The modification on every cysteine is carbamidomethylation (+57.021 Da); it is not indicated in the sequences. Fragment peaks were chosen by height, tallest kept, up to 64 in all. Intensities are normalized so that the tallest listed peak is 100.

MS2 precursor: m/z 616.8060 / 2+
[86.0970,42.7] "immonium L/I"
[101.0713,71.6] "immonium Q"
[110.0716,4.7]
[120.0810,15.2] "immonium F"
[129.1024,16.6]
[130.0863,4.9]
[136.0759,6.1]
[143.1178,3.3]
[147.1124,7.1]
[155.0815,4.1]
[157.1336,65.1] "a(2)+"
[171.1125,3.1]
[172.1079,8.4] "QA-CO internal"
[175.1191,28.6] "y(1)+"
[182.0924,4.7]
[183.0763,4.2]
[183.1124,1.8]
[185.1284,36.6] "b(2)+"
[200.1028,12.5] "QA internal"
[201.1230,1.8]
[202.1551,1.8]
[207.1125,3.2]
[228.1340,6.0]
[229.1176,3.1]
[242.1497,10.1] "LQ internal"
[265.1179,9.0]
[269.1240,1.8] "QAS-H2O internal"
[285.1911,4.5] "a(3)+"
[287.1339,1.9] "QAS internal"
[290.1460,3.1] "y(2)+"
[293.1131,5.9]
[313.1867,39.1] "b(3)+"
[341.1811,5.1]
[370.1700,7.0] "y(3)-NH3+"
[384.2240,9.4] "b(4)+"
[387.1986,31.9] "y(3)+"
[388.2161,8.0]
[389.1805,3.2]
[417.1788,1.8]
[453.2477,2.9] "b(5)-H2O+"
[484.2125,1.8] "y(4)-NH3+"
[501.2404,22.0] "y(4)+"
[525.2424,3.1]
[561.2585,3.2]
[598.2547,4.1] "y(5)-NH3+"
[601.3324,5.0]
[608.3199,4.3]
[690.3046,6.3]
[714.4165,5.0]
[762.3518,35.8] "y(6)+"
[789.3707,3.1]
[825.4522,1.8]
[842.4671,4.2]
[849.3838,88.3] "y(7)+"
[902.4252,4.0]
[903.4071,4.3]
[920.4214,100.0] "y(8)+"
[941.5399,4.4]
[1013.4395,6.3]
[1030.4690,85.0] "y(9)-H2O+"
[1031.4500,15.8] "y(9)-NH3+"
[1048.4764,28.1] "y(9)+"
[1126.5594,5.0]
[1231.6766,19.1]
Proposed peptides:
  ALQASFNNPDR - 99%
Share of listed intensity explained: 80%
Bonds covered: 8 of 10
Source protein: UV excision repair protein RAD23 (NEMVEDRAFT_v1g246958, A7SRL4)
Organism: Nematostella vectensis

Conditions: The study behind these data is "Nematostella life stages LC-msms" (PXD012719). Organism: Nematostella vectensis. Digested with trypsin. Source instrument: Q Exactive. Fragment peaks have been charge-reduced to 1+ wherever their charge could be determined.